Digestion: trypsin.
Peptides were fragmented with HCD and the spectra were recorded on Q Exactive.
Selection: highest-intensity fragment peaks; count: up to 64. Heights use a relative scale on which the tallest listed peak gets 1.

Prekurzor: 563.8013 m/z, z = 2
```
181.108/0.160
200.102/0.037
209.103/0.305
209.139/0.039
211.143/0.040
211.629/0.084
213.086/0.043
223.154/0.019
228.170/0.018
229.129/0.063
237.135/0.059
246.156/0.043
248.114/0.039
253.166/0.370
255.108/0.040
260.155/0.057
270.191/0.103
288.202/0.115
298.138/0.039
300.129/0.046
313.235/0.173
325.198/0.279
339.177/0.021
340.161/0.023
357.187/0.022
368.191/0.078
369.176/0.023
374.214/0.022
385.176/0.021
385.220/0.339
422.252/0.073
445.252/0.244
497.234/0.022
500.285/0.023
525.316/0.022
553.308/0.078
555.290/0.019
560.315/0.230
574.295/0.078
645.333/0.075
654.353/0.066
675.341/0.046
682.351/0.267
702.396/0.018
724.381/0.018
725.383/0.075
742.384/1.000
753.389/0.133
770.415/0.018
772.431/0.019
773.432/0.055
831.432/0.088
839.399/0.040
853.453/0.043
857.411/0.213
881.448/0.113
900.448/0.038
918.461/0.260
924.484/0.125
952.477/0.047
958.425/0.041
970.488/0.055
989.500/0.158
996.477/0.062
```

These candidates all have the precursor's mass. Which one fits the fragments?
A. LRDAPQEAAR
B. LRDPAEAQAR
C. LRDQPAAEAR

Option: B; peptide: LRDPAEAQAR.

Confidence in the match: 99%
Identified fragments:
246.156 → y2
374.214 → y3
445.252 → y4
574.295 → y5
645.333 → y6
742.384 → y7
857.411 → y8
270.191 → b2
385.220 → b3
553.308 → b5
682.351 → b6
753.389 → b7
881.448 → b8
952.477 → b9
229.129 → y2-NH3
357.187 → y3-NH3
839.399 → y8-H2O
996.477 → y9-NH3
253.166 → b2-NH3
368.191 → b3-NH3
525.316 → a5
654.353 → a6
853.453 → a8
924.484 → a9
555.290 → precursor-NH3++
200.102 → int(AQ)
213.086 → int(DP)
298.138 → int(PAE)
369.176 → int(PAEA)
497.234 → int(PAEAQ)
Apparently also in the isolation window: HASGVDGSQLR (2+, m/z 563.78): b2 209.103, y2 288.202, y5 560.315, y6 675.341, y8 831.432, y9 918.461, y10 989.500